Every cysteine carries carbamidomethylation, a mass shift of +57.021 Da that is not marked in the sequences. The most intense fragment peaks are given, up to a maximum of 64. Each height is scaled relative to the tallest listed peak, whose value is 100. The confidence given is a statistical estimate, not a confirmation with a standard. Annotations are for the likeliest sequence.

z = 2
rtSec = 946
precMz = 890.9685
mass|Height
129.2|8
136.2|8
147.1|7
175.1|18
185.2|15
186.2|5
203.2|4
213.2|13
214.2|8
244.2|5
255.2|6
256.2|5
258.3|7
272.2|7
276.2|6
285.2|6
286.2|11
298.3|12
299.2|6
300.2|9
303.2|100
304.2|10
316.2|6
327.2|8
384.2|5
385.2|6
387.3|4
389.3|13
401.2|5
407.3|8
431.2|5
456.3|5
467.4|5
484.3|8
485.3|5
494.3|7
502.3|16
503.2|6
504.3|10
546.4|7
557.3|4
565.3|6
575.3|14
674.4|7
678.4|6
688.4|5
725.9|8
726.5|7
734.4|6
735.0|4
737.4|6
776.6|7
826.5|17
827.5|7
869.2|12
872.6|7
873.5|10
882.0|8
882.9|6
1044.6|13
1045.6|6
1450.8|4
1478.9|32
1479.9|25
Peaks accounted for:
175.1	y1
303.2	y2
546.4	y5
1044.6	y10
734.4	y14++
213.2	b2
737.4	b7
1478.9	b15
285.2	y2-H2O
185.2	a2
286.2	a3 or y2-NH3
882.0	parent-H2O++
1045.6	y10 isotope
1479.9	b15 isotope
Peptide call: LVTPGIRPQGSEAGDQR [0.90]
Mods: none
Chemical formula: C74H125N25O26
Share of listed intensity explained: 42%
Source protein: Orotidine 5'-phosphate decarboxylase (pyrF, P58640)
Protein's organism: Escherichia coli
Residues whose order the peaks leave open: L1-V2, P4-R7, P8-E12, A13-D15

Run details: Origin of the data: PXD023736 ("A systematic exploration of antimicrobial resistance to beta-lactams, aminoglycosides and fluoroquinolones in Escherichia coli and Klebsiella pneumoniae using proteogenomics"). organism=Escherichia coli. The peptides result from digestion with trypsin. Fragment spectra were generated by HCD and measured on Orbitrap Fusion Lumos. Fragments were measured at unit resolution, so match them within 0.5 m/z.